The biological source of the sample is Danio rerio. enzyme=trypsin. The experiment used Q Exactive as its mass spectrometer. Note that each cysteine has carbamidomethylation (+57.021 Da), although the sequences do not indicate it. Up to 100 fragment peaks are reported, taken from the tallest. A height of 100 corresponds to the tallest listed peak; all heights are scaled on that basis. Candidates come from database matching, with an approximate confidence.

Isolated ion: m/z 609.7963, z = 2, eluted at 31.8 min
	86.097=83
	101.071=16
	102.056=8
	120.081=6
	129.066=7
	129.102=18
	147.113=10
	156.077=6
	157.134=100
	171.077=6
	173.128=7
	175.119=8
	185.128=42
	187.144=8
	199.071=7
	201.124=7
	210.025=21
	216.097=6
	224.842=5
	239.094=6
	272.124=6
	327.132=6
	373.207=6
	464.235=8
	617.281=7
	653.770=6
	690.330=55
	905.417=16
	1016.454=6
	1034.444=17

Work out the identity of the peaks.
[(147.11, "y1"), (464.24, "y4"), (690.33, "y6"), (905.42, "y8"), (185.13, "b2"), (129.10, "y1-H2O"), (1016.45, "y9-H2O"), (157.13, "a2"), (216.10, "SQ internal"), (86.10, "L/I immonium"), (101.07, "Q immonium"), (102.06, "E immonium")]

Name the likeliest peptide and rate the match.
#1 AIESQPESTEK: 99%

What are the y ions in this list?
y1, y4, y6 and y8.